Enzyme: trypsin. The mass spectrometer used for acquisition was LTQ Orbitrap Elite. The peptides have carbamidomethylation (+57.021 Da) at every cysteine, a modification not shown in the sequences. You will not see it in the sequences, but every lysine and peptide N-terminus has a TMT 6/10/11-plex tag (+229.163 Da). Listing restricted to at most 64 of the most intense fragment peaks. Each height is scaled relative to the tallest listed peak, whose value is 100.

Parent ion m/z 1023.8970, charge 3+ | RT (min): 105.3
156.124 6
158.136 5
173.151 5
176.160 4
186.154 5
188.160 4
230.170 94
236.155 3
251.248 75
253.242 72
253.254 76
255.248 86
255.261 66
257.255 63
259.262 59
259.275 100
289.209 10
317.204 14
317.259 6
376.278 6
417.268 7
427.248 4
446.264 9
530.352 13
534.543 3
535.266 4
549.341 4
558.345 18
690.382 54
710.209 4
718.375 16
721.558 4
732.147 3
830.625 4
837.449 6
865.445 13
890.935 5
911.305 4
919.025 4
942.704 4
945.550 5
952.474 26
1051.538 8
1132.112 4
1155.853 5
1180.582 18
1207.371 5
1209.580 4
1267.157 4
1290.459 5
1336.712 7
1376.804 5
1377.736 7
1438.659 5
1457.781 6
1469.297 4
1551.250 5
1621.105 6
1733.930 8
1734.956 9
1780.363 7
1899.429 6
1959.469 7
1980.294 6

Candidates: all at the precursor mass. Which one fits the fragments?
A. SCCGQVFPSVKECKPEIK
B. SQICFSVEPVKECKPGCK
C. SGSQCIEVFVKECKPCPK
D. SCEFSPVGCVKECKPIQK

B; SQICFSVEPVKECKPGCK.

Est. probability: 0.99
Matched peaks: 376.278 y1+, 690.382 y4+, 1336.712 y7+, 945.550 y10++, 317.204 b1+, 558.345 b3+, 718.375 b4+, 865.445 b5+, 952.474 b6+, 1051.538 b7+, 1180.582 b8+, 427.248 b2-H2O+, 289.209 a1+, 417.268 a2+, 530.352 a3+, 837.449 a5+, 230.170 cleaved tag